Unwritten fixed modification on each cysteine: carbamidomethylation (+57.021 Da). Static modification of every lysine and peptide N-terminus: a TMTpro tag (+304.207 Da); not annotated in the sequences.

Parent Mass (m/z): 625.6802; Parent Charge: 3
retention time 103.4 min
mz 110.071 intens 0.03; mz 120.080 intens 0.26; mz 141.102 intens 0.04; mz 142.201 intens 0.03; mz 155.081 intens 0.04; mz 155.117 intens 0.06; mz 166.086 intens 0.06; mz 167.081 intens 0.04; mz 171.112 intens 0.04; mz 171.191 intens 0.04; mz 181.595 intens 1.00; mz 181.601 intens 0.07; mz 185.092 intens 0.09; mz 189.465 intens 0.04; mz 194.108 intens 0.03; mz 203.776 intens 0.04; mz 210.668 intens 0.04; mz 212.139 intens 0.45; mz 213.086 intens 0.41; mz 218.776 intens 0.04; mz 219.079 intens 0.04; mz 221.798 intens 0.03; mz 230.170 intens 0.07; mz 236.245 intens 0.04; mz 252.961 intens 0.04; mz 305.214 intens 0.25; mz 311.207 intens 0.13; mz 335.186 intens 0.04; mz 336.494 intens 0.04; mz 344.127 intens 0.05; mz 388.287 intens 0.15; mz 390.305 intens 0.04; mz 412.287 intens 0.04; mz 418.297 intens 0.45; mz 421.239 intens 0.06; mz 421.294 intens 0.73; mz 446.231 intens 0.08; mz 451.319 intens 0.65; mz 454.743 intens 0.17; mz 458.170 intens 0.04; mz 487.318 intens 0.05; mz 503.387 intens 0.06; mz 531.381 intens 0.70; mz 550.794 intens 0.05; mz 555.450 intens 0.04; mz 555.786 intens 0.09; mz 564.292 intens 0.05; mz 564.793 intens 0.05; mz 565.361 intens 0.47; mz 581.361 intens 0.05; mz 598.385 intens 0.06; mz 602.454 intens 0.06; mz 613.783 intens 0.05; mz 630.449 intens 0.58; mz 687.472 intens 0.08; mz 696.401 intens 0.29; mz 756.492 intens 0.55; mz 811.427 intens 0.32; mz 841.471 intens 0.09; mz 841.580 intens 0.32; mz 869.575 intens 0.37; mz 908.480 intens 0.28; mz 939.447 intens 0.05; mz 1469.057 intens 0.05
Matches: {"LLVGS(ph)LPDMNK": "99%"}
Elemental formula: C68[13C]14H142N15[15N]4O25PS
Monoisotopic mass: 1874.0234 Da
Intensity explained: 56%
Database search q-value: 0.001
Peptide ends: one end was not made by the enzyme
Marked peaks: 185.09 -> int PD-28 | 213.09 -> int PD | 305.21 -> whole tag | 344.13 -> int PDM | 390.31 -> a1 | 418.30 -> b1 | 446.23 -> y5-17^2 | 451.32 -> y1 | 454.74 -> y5^2 | 458.17 -> int PDMN | 503.39 -> a2 | 531.38 -> b2 | 565.36 -> y2 | 602.45 -> a3 | 630.45 -> b3 | 687.47 -> b4 | 696.40 -> y3 | 756.49 -> b5-98 | 811.43 -> y4 | 869.58 -> b6-98 | 908.48 -> y5

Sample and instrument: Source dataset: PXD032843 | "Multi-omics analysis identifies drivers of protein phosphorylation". The sample derives from Mus musculus. The sample: strain: Collaborative Cross strains (mixed in multiplex); material: heart; treatment: fasted 6 hours; extract: Fe-NTA phosphopeptide enrichment; multiplexed samples: male and female mice of 58 Collaborative Cross strains plus pooled reference. enzyme=trypsin. Fragment ions were generated by HCD.